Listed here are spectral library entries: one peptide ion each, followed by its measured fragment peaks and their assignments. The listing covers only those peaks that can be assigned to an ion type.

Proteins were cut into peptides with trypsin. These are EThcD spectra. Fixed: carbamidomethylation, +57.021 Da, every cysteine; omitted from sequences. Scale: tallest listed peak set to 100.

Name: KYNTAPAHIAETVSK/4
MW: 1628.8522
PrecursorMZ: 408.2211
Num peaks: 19
136.0755 24 immonium Y
280.6445 21 b5-H2O^2
289.6500 42 b5^2
423.2348 26 c3
450.7380 30 c8^2
489.2431 19 b4-H2O
507.2550 68 b4
507.2789 28 c9^2
524.2817 74 c4
554.2986 100 z11^2
603.8229 39 y12-H2O^2
604.8227 60 z12^2
607.3196 14 c11^2
618.3214 28 z6
657.8412 29 c12^2
661.8466 27 z13^2
707.3760 30 c13^2
731.4042 16 z7
750.8919 16 c14^2
Est. probability: 0.99

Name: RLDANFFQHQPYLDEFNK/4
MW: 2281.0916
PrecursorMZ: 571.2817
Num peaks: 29
287.2188 18 c2
359.1870 18 b6^2
432.7211 26 b7^2
506.5804 31 b12^3
544.2751 38 b13^3
544.6092 43 b13^3 isotope
566.7784 18 precursor-H2O^4
567.0252 52 precursor-NH3^4
567.2745 56 precursor-NH3^4 isotope
573.7934 100 c9^2
652.2924 47 y5
701.8278 33 z11^2
702.3288 34 z11^2 isotope
709.8378 51 y11^2
734.3927 36 c6
765.3765 42 y6
775.3635 37 z12^2
783.3732 18 y12^2
783.8732 30 y12^2 isotope
824.4235 20 c13^2
881.4618 41 c7
881.9359 41 c14^2
941.4367 25 z15^2
946.4573 38 c15^2
998.9510 20 z16^2
999.4520 30 z16^2 isotope
1009.5160 18 c8
1019.9918 52 c16^2
1077.0123 62 c17^2
Est. probability: 0.99

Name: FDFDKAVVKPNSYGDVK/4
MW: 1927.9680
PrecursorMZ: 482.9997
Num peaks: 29
246.1809 25 y2
263.1022 13 b2
410.1707 12 b3
427.1970 47 c3
478.4953 13 precursor-H2O^4
478.7471 14 precursor-NH3^4
542.2219 21 c4
553.7958 13 y10^2
561.9373 29 b15^3
565.2745 29 z5
582.8232 24 c10^2
594.6390 24 y16^3
595.3196 27 z11^2
603.3318 25 y11^2
652.3047 35 z6
670.3187 39 c5
683.3619 31 c12^2
683.8621 35 c12^2 isotope
694.8859 59 z13^2
741.3569 18 c6
752.3997 66 z14^2
752.9008 100 z14^2 isotope
764.8923 31 c13^2
766.3491 14 z7
793.4026 79 c14^2
825.9344 36 z15^2
883.4456 44 z16^2
900.4504 49 c16^2
900.9514 69 c16^2 isotope
Est. probability: 0.99